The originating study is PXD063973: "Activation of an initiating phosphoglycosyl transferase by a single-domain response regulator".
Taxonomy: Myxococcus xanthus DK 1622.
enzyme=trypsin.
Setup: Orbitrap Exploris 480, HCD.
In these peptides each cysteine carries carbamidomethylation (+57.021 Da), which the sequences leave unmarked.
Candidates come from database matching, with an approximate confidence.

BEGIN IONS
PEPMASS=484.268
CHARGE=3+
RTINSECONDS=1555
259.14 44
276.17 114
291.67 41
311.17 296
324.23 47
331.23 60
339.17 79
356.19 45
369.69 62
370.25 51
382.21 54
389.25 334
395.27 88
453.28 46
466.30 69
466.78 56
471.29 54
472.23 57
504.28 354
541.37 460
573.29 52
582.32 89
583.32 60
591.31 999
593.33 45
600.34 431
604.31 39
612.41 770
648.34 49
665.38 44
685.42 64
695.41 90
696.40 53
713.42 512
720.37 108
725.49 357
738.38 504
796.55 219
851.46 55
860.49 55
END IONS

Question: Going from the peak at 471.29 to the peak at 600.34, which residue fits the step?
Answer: The observed gap, 129.05, agrees with the residue mass of glutamate (E), 129.04.

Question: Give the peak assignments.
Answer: {"y2-NH3": 259.14, "y2": 276.17, "b5-H2O²⁺": 291.67, "y6²⁺": 369.69, "b3": 370.25, "y3": 389.25, "b4-H2O": 453.28, "b4": 471.29, "y4": 504.28, "y5-H2O": 573.29, "b5-H2O": 582.32, "y5": 591.31, "b5": 600.34, "a6": 685.42, "b6-H2O": 695.41, "b6-NH3": 696.40, "b6": 713.42, "y6-H2O": 720.37, "y6": 738.38, "y7": 851.46, "b7": 860.49}

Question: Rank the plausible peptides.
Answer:
#1 KLQTEIFSDLTR (confidence 99%)
Likely also present: GNALAPLLAK [z=2] - y3 331.23, b4 356.19, y5 541.37, y6 612.41, y7 725.49